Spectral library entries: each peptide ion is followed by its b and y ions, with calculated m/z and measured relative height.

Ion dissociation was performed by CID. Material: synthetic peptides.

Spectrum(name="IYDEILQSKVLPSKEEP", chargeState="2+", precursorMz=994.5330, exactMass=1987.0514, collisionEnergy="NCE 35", Mz=np.array([277.155,374.156,392.182,502.251,513.795,521.224,557.311,589.283,595.327,621.340,634.308,677.882,686.336,700.395,734.424,743.911,747.392,798.946,799.420,807.959,856.459,872.480,875.451,898.488,937.001,937.991,962.483,1026.583,1090.578,1113.615,1189.646,1241.674,1302.730,1354.758,1399.783,1467.842,1486.815,1596.884,1614.910,1743.953]), RelativeIntensity=np.array([2,1,7,3,2,8,2,5,2,1,9,1,52,8,6,2,13,3,28,5,7,9,16,20,100,10,8,5,8,18,19,4,81,11,1,1,2,3,4,1]), ion=["b2","y3","b3","y4","y9^2","b4","y10^2","y5","b10^2","y11^2","b5","y12^2","y6","b12^2","y13^2","b13^2","b6","y14^2","y7","b14^2","y15^2","b15^2","b7","y8","b16^2","y16^2","b8","y9","b9","y10","b10","y11","b11","y12","b12","y13","b13","y14","b14","b15"])

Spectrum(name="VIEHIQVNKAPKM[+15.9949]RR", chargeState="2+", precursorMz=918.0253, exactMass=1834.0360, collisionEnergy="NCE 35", Mz=np.array([331.220,451.771,478.255,479.261,508.793,531.309,592.345,606.350,615.354,622.356,678.898,703.403,720.404,747.428,774.440,811.949,819.472,830.969,868.491,902.535,933.515,1016.578,1061.610,1115.647,1132.647,1243.705,1356.789,1357.795,1504.830,1622.891,1660.932]), RelativeIntensity=np.array([2,1,2,7,1,1,11,1,1,8,3,7,8,100,8,6,17,12,11,7,8,3,10,18,8,1,1,4,1,1,20]), ion=["y2","y7^2","y3","b4","y8^2","b9^2","b5","y4","b11^2","y10^2","y11^2","y5","b6","y12^2","y6","y13^2","b7","b14^2","y14^2","y7","b8","y8","b9","y9","b10","y10","y11","b12","b13","y13","b14"])

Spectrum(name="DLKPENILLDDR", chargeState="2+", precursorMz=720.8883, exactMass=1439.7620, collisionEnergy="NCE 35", Mz=np.array([229.118,290.146,349.179,357.213,405.173,405.721,454.266,462.263,518.257,542.785,576.319,583.309,606.833,631.341,663.375,697.352,744.425,810.436,858.468,923.520,987.511,1036.604,1084.563,1151.631,1212.658,1266.658]), RelativeIntensity=np.array([1,9,1,1,1,1,1,1,2,5,1,1,26,4,37,1,1,1,3,3,2,3,100,13,1,3]), ion=["b2","y2","b6^2","b3","y3","b7^2","b4","b8^2","y4","y9^2","b10^2","b5","y10^2","y5","y11^2","b6","y6","b7","y7","b8","y8","b9","y9","b10","y10","b11"])

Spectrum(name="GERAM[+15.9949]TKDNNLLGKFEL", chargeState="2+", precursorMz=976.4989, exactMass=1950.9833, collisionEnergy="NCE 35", Mz=np.array([343.172,408.213,414.210,453.211,467.274,510.232,524.295,536.308,561.245,567.254,593.329,623.796,662.293,680.338,696.380,706.413,772.896,790.388,805.416,819.497,846.430,883.467,905.415,910.952,933.540,947.988,1019.457,1047.583,1133.500,1162.610,1246.584,1290.705,1359.669,1391.753,1416.690,1538.788,1544.785,1609.825,1691.853,1765.927,1820.896]), RelativeIntensity=np.array([4,2,3,1,1,2,1,10,6,2,29,4,7,6,1,12,35,14,13,9,54,31,48,100,10,7,6,39,7,11,14,3,37,3,6,1,1,2,1,1,1]), ion=["b3","y3","b4","b8^2","y8^2","b9^2","y9^2","y4","b5","b10^2","y5","b11^2","b6","b12^2","y12^2","y6","b14^2","b7","y14^2","y7","b15^2","y15^2","b8","b16^2","y8","y16^2","b9","y9","b10","y10","b11","y11","b12","y12","b13","y13","b14","y14","b15","y15","b16"])

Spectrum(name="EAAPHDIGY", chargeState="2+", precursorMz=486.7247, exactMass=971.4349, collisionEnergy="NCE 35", Mz=np.array([182.081,201.087,239.103,253.622,272.124,351.166,352.187,367.677,369.177,386.685,396.188,422.203,467.214,506.236,604.273,621.263,701.325,734.347,772.362,791.368,843.400]), RelativeIntensity=np.array([82,4,100,2,4,16,5,1,1,53,5,1,4,1,7,3,56,8,16,8,1]), ion=["y1","b2","y2","b5^2","b3","y6^2","y3","b7^2","b4","y7^2","b8^2","y8^2","y4","b5","y5","b6","y6","b7","y7","b8","y8"])

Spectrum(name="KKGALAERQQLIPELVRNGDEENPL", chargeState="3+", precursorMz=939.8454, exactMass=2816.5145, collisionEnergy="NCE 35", Mz=np.array([285.192,314.219,343.198,385.256,427.764,472.240,498.340,522.241,555.823,569.377,601.283,612.365,628.318,668.907,698.420,716.310,717.433,741.365,773.331,781.954,797.907,838.496,854.449,854.521,887.374,888.031,918.479,966.081,982.508,982.579,1023.103,1043.475,1051.613,1060.558,1109.127,1125.080,1142.544,1160.598,1173.648,1217.140,1223.722,1238.169,1252.659,1255.628,1281.170,1295.191,1336.806,1343.717,1345.217,1384.670,1433.859,1481.723,1562.901,1594.807,1707.891,1835.950,1964.008]), RelativeIntensity=np.array([1,1,1,1,1,1,1,1,2,1,1,7,1,55,2,1,2,6,1,4,1,4,3,3,2,6,2,4,1,1,3,4,2,3,21,3,2,6,8,6,2,21,2,3,34,100,11,1,8,1,1,24,1,1,1,1,1]), ion=["b6^2","b3","y3","b4","b8^2","y4","b5","y9^2","b10^2","b6","y5","b11^2","y11^2","b12^2","b7","y6","b13^2","y13^2","y7","b14^2","y14^2","b15^2","y15^2","b8","y8","b16^2","y16^2","b17^2","y17^2","b9","b18^2","y9","b19^2","y18^2","b20^2","y19^2","y10","y20^2","b21^2","y21^2","b11","b22^2","y22^2","y11","y23^2","b23^2","b12","b24^2","y24^2","y12","b13","y13","b14","y14","y15","y16","y17"])